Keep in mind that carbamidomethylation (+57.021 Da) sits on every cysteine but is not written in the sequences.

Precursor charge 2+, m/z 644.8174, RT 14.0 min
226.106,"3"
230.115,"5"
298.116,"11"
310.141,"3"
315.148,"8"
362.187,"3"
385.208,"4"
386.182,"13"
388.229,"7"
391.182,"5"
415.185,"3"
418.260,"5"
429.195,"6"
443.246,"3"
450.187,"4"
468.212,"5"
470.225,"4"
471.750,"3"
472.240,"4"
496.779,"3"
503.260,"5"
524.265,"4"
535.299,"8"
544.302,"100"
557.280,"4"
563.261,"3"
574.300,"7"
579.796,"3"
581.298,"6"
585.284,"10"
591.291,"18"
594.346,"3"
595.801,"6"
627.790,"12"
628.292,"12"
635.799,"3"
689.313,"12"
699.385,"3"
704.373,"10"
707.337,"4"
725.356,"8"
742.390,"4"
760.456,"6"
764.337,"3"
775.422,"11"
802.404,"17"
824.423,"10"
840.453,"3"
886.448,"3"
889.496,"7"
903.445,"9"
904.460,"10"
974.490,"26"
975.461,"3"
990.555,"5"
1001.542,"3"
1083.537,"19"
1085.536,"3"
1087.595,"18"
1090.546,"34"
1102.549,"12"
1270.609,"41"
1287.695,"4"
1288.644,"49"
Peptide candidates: {"WQATLDADVNR": "99%"}
Calculated mass: 1287.6208 Da
Share of listed intensity explained: 21%
Bonds covered: 8 of 10
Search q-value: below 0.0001
Protein's organism: Saccharomyces cerevisiae
Precursor neutral mass: 1287.620 Da
Identified fragments:
388.23 → y3
503.26 → y4
574.30 → y5
689.31 → y6
802.40 → y7
903.45 → y8
974.49 → y9
1102.55 → y10
315.15 → b2
386.18 → b3
1085.54 → y10-NH3
298.12 → b2-NH3
415.19 → internal LDAD

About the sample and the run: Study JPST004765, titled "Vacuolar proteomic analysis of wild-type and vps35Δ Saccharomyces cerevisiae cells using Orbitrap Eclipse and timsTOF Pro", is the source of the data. Organism of origin: Saccharomyces cerevisiae. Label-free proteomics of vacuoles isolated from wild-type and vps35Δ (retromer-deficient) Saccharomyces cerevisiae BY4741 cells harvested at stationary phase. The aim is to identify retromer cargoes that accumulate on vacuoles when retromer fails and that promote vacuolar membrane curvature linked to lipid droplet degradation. Digestion protease: trypsin.